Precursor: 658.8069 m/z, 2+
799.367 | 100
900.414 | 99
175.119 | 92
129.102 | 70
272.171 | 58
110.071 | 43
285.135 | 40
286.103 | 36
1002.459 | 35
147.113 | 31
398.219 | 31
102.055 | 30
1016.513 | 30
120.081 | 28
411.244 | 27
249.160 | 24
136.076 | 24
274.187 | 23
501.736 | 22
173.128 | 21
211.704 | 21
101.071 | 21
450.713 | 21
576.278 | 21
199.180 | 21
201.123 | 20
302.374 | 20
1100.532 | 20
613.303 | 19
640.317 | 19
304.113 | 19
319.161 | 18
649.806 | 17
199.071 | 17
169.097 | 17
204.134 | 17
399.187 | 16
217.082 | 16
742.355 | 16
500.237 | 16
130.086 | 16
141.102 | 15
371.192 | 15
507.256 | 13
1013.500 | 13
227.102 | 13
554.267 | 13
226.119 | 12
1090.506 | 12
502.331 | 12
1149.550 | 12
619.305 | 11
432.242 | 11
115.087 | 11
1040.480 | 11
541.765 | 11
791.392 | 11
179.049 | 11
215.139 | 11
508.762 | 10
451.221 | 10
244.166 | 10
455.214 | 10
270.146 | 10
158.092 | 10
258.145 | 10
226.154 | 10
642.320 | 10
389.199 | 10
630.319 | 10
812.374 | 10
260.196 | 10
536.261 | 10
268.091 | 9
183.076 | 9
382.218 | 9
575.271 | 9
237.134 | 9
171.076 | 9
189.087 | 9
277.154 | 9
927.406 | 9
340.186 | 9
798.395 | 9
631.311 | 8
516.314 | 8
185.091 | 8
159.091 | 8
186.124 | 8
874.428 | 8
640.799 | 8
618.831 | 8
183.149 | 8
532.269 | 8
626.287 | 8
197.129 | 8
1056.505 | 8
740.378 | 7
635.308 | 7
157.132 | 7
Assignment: ESSLTGESDHVR, 99%
Modifications: none | Elemental formula: C52H85N17O23 | Monoisotopic mass: 1315.6004 Da | Cleavages seen: 9 of 11 | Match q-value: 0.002 | Precursor neutral mass: 1315.599 Da | Specificity: one end was not made by the enzyme | Order not shown by the fragments: E1-S2, S8-D9
Peak annotations: a1 (102.055), immonium H (110.071), y1-NH3 (158.092), y1 (175.119), a2 (189.087), b2-H2O (199.071), b2 (217.082), y2 (274.187), b3-H2O (286.103), b3 (304.113), SSLT internal (389.199), b4-H2O (399.187), y3 (411.244), y8 2+ (450.713), y8 2+ iso1 (451.221), b5-H2O (500.237), y9 2+ (507.256), y10-H2O 2+ (541.765), b6 (575.271), y5 (613.303), precursor-H2O 2+ (649.806), y6 (742.355), y7 (799.367), y8 (900.414), y9 (1013.500), y10 (1100.532)

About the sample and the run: Species listed for the study: Mus musculus and Rattus norvegicus. Sample details: material: brain membrane fraction; treatment: none (input membranes); method: Q Exactive HF-X, HCD top25. Digestion: trypsin. Fragmented by HCD.